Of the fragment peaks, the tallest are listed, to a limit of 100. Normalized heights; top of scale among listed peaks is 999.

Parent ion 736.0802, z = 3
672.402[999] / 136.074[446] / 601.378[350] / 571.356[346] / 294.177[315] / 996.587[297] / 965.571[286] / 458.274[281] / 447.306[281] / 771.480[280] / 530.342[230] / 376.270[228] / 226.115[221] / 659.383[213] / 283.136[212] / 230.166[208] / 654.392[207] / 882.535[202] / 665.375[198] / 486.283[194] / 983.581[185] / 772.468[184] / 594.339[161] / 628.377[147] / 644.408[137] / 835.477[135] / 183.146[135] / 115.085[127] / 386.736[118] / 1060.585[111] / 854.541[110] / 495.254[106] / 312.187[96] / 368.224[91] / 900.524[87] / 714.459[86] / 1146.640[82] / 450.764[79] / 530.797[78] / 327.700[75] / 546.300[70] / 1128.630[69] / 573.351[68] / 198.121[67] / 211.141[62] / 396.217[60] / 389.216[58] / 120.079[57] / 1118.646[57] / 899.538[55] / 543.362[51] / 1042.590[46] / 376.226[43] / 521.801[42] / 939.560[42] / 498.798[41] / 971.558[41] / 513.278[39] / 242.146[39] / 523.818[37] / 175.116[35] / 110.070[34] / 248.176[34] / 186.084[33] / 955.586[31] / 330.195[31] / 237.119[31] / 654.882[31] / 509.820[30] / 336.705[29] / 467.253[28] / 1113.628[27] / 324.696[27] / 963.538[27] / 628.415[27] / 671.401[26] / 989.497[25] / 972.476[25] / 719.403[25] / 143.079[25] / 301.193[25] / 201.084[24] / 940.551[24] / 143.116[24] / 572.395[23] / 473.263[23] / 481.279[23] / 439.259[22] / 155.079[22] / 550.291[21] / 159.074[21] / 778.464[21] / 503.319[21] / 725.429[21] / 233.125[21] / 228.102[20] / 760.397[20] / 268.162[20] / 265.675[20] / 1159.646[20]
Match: [TMT6plex]-K[Succinyl]LTPITYPQGLAM[Oxidation]AK[TMT6plex]
Confidence in the match: 90%
Mods: a TMT 6/10/11-plex tag on the N-terminus, succinylation on K1, oxidation on M13 and a TMT 6/10/11-plex tag on K15 | Chemical formula: C95[13C]8H170N20[15N]2O28S | Calculated mass: 2205.2485 Da | Share of listed intensity explained: 74% | Backbone bonds with an ion: 13 of 14 | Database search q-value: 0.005 | Protein: Ras-related C3 botulinum toxin substrate 1 (Rac1, P63001) | Organism: Mus musculus | Precursor neutral mass: 2205.219 Da | Order not shown by the fragments: P4-I5
Assignments:
m/z 136.074: Y immonium
m/z 183.146: PI-CO internal
m/z 186.084: QG internal
m/z 198.121: PQ-CO internal
m/z 211.141: PI internal
m/z 226.115: PQ internal
m/z 230.166: intact tag
m/z 242.146: GLA internal
m/z 283.136: PQG internal
m/z 294.177: LTP-H2O internal
m/z 312.187: LTP internal
m/z 327.700: b3-H2O++
m/z 336.705: b3++
m/z 376.226: b4-H2O++
m/z 376.270: y1
m/z 396.217: PQGL internal
m/z 447.306: y2
m/z 458.274: b1
m/z 467.253: PQGLA internal
m/z 498.798: y8-CH4SO++
m/z 530.342: y3-CH4SO
m/z 530.797: y8++
m/z 543.362: a2
m/z 571.356: b2
m/z 594.339: y3
m/z 601.378: y4-CH4SO
m/z 644.408: a3
m/z 654.392: b3-H2O
m/z 665.375: y4
m/z 672.402: b3
m/z 714.459: y5-CH4SO
m/z 771.480: y6-CH4SO
m/z 778.464: y5
m/z 835.477: y6
m/z 854.541: a5
m/z 882.535: b5
m/z 899.538: y7-CH4SO
m/z 955.586: a6
m/z 963.538: y7
m/z 965.571: b6-H2O
m/z 983.581: b6
m/z 996.587: y8-CH4SO
m/z 1060.585: y8
m/z 1118.646: a7
m/z 1128.630: b7-H2O
m/z 1146.640: b7
m/z 1159.646: y9-CH4SO

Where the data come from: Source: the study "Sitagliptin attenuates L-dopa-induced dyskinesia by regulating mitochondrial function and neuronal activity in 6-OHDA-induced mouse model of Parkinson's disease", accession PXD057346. This sample is of Mus musculus origin. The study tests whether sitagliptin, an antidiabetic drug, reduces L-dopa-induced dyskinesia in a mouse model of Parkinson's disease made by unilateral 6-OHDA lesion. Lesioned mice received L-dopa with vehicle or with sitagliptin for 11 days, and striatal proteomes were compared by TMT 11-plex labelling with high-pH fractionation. The sample: run type: fraction series; material: striatum; mixed conditions: vehicle + L-dopa and sitagliptin + L-dopa; fraction: fraction 09. Digestion of the proteins employed trypsin. Recorded with HCD fragmentation (instrument: Orbitrap Exploris 240).